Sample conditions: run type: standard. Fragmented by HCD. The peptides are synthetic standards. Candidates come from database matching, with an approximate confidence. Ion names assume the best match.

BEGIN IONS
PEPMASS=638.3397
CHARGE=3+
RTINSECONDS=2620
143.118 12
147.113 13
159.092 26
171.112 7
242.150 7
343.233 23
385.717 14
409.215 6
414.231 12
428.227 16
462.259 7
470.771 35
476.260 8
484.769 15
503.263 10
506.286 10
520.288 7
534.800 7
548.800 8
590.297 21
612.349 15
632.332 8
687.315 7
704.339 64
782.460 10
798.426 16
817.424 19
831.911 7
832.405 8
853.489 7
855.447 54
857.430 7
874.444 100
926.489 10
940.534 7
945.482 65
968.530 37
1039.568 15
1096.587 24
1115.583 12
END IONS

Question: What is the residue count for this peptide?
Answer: Residues: 17.

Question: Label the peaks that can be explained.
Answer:
143.12,int GL-CO
147.11,y1
159.09,imm. W
171.11,int GL
242.15,int GLA
343.23,y3
409.22,y7(2+)
428.23,b7(2+)
476.26,b8-NH3(2+)
484.77,b8(2+)
503.26,y4
520.29,b9(2+)
548.80,b10(2+)
590.30,y5
612.35,b5
632.33,precursor-H2O(3+)
687.32,y6-NH3
704.34,y6
798.43,b6
817.42,y7
855.45,b7
874.44,y8
940.53,a8
945.48,y9
968.53,b8
1039.57,b9
1096.59,b10
1115.58,y11

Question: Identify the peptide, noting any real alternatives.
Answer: LDRNLWGLAGLNSC(cam)PVK
Confidence: confident, 99%

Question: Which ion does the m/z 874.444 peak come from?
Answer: m/z 874.444: y8, the last 8 residues (GLNSCPVK), charge 1+.

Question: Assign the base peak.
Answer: You are looking at y8 at m/z 874.444, which corresponds to the last 8 residues (GLNSCPVK), charge 1+.

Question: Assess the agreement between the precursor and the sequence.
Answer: The expected m/z is 638.3402, making the error -0.9 ppm.

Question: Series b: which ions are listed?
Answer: b5, b6, b7, b8, b9 and b10.